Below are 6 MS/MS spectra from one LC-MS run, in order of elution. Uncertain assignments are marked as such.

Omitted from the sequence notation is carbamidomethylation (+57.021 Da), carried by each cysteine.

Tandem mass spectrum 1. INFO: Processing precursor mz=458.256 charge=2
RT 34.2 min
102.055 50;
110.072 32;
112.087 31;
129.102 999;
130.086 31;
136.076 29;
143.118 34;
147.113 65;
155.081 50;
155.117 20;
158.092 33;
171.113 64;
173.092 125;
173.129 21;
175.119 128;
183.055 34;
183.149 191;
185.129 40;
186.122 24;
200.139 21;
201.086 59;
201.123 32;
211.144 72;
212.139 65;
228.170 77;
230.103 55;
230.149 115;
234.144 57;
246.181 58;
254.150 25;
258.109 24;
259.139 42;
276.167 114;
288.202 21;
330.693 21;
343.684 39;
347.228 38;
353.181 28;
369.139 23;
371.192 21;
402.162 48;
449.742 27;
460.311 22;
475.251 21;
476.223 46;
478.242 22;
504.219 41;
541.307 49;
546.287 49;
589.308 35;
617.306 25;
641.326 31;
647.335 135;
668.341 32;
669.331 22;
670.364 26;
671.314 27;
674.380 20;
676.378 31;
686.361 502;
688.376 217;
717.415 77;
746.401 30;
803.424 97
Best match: no reliable match

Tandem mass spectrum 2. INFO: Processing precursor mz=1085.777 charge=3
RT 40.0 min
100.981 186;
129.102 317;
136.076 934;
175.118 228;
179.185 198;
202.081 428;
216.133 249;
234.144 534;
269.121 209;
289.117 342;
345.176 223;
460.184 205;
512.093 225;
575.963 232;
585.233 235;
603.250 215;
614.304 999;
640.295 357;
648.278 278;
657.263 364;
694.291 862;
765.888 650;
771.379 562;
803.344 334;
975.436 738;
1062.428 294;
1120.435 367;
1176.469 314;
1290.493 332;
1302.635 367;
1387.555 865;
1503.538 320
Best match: not identified

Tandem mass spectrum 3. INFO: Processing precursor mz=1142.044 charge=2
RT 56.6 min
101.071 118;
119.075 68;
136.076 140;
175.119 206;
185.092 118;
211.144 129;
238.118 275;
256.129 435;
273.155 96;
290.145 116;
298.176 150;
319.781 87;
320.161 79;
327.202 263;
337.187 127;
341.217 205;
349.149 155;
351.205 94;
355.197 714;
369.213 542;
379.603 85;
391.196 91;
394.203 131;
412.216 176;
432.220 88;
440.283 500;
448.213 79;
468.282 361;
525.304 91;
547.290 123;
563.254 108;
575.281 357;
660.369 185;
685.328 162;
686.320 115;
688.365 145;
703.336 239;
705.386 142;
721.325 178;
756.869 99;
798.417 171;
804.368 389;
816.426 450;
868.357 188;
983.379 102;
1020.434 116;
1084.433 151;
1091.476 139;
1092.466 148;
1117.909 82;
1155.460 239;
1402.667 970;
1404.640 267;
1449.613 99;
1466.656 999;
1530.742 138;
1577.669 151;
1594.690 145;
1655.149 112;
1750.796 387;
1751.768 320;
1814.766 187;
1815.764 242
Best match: no confident match
Seems to contain ions of: IPSAVGYQPTLATDM(+15.99)GTMQER (2+), giving y1+ 175.119, b2+ 211.144, b3+ 298.176, b4+ 369.213, y3+ 432.220, b5+ 468.282, b6+ 525.304, b7+ 688.365, y6+ 721.325, b8+ 816.426, y9+ 1084.433, y13+ 1466.656

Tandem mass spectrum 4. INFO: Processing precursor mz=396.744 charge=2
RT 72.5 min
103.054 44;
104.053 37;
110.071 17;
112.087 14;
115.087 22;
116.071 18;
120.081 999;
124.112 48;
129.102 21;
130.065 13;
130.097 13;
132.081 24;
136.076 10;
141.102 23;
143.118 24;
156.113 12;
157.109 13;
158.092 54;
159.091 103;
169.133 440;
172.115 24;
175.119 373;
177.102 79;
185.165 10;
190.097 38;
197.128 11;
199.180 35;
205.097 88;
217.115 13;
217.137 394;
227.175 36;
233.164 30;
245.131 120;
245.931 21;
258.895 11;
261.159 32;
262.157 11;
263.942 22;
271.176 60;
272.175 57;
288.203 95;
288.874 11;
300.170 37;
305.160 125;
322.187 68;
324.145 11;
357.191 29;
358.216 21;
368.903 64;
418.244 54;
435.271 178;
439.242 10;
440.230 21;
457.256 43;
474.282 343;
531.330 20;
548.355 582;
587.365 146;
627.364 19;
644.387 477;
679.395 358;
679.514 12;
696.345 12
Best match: no confident match

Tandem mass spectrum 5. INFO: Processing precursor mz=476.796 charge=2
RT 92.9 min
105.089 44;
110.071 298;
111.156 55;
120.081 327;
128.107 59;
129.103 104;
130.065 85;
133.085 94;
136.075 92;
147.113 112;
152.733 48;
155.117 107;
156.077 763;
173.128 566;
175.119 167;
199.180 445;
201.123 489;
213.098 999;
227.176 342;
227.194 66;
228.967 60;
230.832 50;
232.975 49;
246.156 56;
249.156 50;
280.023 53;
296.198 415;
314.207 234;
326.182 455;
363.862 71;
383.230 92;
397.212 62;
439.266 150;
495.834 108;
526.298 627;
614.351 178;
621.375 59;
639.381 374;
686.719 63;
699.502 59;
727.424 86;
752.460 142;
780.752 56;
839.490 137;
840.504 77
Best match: LLSLHLEK
Confidence: tentative, 60%
Lower-ranked matches: none of these [tentative, 40%]
Ions assigned:
110.071 → imm H
129.103 → y1-H2O+
147.113 → y1+
199.180 → a2+
227.176 → b2+
296.198 → b3-H2O+
314.207 → b3+
526.298 → y4+
621.375 → y5-H2O+
639.381 → y5+
839.490 → y7+

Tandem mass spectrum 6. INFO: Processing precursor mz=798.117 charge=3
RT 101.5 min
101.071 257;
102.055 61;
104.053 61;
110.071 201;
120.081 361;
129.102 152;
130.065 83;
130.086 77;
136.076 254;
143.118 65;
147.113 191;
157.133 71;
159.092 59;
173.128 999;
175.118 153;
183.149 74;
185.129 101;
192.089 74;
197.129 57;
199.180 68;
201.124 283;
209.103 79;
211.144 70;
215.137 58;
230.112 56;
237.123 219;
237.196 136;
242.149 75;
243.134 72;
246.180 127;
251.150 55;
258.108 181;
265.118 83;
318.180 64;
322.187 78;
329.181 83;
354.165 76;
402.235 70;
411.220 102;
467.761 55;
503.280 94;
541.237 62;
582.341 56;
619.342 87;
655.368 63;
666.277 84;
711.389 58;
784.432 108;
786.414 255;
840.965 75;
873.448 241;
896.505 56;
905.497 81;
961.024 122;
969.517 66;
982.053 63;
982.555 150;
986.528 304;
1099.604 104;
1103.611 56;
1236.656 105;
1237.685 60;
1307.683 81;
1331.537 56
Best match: unknown

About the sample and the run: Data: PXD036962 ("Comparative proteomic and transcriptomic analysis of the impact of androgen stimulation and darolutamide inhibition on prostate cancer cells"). organism=Homo sapiens. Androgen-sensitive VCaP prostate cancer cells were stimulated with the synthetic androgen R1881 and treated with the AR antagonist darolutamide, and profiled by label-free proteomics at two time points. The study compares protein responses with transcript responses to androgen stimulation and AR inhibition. Experimental condition: strain: VCaP; material: prostate cancer cell line. Proteins were subjected to digestion with trypsin. Instrument: Q Exactive Plus, HCD.